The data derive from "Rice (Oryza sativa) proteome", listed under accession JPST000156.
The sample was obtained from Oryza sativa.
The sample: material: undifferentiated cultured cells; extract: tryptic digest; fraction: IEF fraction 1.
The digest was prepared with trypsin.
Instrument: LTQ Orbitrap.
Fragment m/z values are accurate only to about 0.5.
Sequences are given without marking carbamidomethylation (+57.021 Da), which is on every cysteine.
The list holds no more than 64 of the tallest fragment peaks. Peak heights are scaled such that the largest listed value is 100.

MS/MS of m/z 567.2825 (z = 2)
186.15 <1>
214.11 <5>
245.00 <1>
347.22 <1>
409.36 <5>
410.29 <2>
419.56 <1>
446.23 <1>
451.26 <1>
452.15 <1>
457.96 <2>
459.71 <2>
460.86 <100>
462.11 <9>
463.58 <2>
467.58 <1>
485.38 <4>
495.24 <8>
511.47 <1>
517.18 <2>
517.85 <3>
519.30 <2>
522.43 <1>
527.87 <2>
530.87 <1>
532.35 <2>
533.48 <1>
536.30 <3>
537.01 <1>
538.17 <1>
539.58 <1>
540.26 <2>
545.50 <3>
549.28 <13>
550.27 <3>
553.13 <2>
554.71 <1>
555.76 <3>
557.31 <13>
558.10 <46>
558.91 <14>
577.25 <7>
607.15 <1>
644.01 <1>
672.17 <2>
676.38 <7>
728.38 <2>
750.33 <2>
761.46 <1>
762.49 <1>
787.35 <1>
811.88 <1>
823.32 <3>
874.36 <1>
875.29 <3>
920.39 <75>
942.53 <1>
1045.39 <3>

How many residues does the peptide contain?
Peptide length = 10 residues.

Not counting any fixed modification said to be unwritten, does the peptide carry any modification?
No, none to report.

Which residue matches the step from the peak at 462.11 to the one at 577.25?
Gap: 115.14 | Match: aspartate (D) | Residue mass: 115.03

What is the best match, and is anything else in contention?
VNPFVDDATR (99%)

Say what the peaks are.
460.86 -> y8^2; 920.39 -> y8; 558.10 -> p-H2O^2; 557.31 -> b5; 462.11 -> y4; 676.38 -> y6; 577.25 -> y5; 214.11 -> b2; 517.85 -> y9^2; 823.32 -> y7; 540.26 -> b5-NH3

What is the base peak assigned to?
The peak at m/z 460.86 is assigned to y8^2, which represents the last 8 residues (PFVDDATR), charge 2+.

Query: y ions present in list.
y4, y5, y6, y7, y8 and y9.

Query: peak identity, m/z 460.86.
m/z 460.86 is assigned as y8^2, that is, the last 8 residues (PFVDDATR), charge 2+.

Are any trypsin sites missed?
There are none.